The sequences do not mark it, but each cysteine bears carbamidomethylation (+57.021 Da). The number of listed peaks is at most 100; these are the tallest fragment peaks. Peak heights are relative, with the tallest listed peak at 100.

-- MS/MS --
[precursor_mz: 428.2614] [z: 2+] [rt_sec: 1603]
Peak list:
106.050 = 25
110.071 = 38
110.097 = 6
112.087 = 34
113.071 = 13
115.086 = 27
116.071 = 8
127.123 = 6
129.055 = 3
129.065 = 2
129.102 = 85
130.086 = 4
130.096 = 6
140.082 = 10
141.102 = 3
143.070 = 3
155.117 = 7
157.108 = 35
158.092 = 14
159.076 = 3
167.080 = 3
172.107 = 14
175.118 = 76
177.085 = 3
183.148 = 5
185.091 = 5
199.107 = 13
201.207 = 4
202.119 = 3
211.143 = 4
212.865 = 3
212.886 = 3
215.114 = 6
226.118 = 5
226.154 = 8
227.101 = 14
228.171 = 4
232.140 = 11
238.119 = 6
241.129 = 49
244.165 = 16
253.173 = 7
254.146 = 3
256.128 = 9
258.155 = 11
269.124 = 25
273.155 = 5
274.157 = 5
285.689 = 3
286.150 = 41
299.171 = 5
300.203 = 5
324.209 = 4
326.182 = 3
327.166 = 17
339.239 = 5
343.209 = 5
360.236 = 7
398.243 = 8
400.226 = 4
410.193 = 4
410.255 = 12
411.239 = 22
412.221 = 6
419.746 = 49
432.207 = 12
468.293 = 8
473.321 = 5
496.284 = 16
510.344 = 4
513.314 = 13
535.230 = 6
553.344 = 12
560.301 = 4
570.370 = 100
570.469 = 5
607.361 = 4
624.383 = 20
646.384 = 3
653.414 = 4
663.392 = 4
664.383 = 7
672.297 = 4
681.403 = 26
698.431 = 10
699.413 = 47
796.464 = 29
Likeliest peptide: REPLKGR
Estimated probability: 99%
PTMs: none; Molecular formula: C36H66N14O10; Mass error: -0.5 ppm; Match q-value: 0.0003; From protein: Lamina-associated polypeptide 2, isoforms beta/gamma (TMPO, P42167); Location: 199-205; Protein's organism: Homo sapiens; Observed mass: 854.508 Da; Order not shown by the fragments: none
Interpreted peaks: y1 = 175.118, y2 = 232.140, y3 = 360.236, y4 = 473.321, y5 = 570.370, y5^2+ = 285.689, y6 = 699.413, b2 = 286.150, b4 = 496.284, b5 = 624.383, b6 = 681.403, y1-H2O = 157.108, y1-NH3 = 158.092, y2-NH3 = 215.114, y3-NH3 = 343.209, y5-NH3 = 553.344, b2-NH3 = 269.124, b5-NH3 = 607.361, b6-H2O = 663.392, a2 = 258.155, a4 = 468.293, parent-NH3^2+ = 419.746, int. PL-CO = 183.148, int. EP-CO = 199.107, int. PL = 211.143, int. EP = 227.101, int. PLK = 339.239, R-NH3 immonium = 112.087

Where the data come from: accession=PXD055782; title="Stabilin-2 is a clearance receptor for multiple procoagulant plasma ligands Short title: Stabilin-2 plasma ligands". Sample from Homo sapiens. Peptides were generated by digestion with trypsin. Precursors were fragmented using HCD; instrument: Q Exactive.